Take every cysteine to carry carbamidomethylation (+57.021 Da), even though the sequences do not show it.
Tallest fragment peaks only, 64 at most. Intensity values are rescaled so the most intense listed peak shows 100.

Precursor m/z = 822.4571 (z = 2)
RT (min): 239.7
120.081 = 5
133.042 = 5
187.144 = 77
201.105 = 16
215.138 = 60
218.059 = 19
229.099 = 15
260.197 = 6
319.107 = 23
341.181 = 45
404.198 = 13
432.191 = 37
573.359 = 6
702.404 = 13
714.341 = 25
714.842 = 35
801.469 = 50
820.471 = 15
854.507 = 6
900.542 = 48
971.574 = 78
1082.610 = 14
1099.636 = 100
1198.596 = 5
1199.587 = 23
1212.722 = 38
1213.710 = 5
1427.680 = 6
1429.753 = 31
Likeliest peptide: ITGCIQAVVEALELK - confident, 99%
Theoretical neutral mass: 1642.8964 Da
Precursor mass error: +2.0 ppm
Explained intensity: 75%
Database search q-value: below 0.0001
Organism: Pseudomonas putida
Precursor neutral mass: 1642.900 Da
Peaks accounted for: immonium C(cam) 133.042, a2 187.144, b2 215.138, internal GC 218.059, y2 260.197, internal TGC 319.107, a4 404.198, b4 432.191, y5 573.359, y6 702.404, y7 801.469, y8 900.542, y9 971.574, y10-NH3 1082.610, y10 1099.636, y11 1212.722, y13 1429.753

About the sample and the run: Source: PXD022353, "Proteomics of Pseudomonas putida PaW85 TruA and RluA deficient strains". The sample is from Pseudomonas putida KT2440. Experimental condition: strain: PaW85 (KT2440 isogenic); material: whole cells; genotype: truA deletion; medium: M9 glucose + casamino acids; time: mid-log phase. Digestion enzyme: trypsin. The peptides were measured on LTQ Orbitrap XL.